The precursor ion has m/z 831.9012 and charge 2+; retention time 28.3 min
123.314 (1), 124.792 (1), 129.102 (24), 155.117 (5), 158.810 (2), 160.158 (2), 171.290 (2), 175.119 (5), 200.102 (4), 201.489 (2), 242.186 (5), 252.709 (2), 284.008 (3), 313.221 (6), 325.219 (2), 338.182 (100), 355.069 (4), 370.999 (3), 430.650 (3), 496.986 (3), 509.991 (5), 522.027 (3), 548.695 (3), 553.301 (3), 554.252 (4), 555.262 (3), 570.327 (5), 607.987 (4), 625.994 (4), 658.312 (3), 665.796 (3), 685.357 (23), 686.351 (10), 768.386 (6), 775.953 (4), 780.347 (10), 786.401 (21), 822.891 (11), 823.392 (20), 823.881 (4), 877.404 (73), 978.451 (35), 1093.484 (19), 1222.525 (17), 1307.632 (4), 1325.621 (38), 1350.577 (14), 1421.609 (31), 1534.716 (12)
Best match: KLAQEDTPPETDYR (almost certain, 99%)
Monoisotopic mass: 1661.7897 Da
Precursor error: -1.1 ppm
Explained intensity: 82%
Bond coverage: 11 of 13
Source protein: Ubiquitin carboxyl-terminal hydrolase 25 (USP25, Q9UHP3)
Location: 790-803
Precursor neutral mass: 1661.788 Da
Fragment matches:
- y1, 175.119
- int. AQ, 200.102
- b2, 242.186
- b3, 313.221
- y2, 338.182
- b5-NH3, 553.301
- y4, 554.252
- b5, 570.327
- b6, 685.357
- b7-H2O, 768.386
- y6, 780.347
- b7, 786.401
- precursor-H2O++, 822.891
- precursor-NH3++, 823.392
- y7, 877.404
- y8, 978.451
- y9, 1093.484
- y10, 1222.525
- b12-H2O, 1307.632
- b12, 1325.621
- y11, 1350.577
- y12, 1421.609
- y13, 1534.716

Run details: The sample comes from Homo sapiens. Precursors were fragmented using HCD.